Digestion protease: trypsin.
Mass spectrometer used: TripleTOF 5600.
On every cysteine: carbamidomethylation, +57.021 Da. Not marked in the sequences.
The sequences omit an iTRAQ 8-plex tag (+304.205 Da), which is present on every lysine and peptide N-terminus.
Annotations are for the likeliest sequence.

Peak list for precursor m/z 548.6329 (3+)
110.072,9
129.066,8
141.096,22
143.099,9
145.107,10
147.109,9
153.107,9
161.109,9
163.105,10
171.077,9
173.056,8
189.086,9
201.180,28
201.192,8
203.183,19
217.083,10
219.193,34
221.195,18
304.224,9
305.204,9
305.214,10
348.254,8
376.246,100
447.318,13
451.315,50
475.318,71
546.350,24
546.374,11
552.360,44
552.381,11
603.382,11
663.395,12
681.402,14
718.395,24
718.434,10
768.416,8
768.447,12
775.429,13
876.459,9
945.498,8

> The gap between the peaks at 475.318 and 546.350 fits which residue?
The separation is 71.032, consistent with alanine (A) at residue mass 71.037.

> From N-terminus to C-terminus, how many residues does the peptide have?
It has 11 residues.

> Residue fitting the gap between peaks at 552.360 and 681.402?
Delta = 129.042; match: glutamate (E) (residue mass 129.043).

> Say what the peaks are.
451.315 y1
552.360 y2
681.402 y3
376.246 b1
475.318 b2
546.350 b3
718.395 b5
775.429 b6
876.459 b7
663.395 y3-H2O
945.498 b8-H2O
348.254 a1
447.318 a2
129.066 internal AG
173.056 internal GD
189.086 internal TS

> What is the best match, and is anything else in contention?
AVAGDGTSETK [99%]

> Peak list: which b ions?
b1, b2, b3, b5, b6 and b7.

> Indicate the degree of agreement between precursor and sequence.
That is an error of -13.3 ppm, since the calculated m/z is 548.6402.

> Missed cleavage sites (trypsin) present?
No.